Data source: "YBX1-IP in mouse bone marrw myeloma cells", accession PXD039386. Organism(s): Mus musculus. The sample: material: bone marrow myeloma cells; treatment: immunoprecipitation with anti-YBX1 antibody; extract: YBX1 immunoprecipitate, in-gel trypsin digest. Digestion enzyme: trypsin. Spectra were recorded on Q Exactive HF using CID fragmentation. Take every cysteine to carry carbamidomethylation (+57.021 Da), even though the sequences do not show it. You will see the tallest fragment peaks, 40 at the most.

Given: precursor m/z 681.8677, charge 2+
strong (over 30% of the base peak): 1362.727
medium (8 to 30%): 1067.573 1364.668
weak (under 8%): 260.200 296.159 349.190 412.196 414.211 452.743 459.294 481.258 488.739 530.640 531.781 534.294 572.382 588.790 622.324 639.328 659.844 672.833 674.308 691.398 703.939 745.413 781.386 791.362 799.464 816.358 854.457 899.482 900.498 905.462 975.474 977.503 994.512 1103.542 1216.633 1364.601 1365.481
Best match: PPTPAPDDLAQLK
Posterior probability: 0.99
Mods: none | Calculated monoisotopic mass: 1361.7191 Da | Precursor mass error: +1.3 ppm | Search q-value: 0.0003 | Protein's organism: Mus musculus | Measured neutral mass: 1361.721 Da | Termini: one end was not made by the enzyme
Peaks accounted for: 260.200 is y2, 459.294 is y4, 572.382 is y5, 899.482 is y8, 1067.573 is y10, 534.294 is y10^2, 296.159 is b3, 791.362 is b8, 975.474 is b10, 1103.542 is b11, 1216.633 is b12, 1362.727 is precursor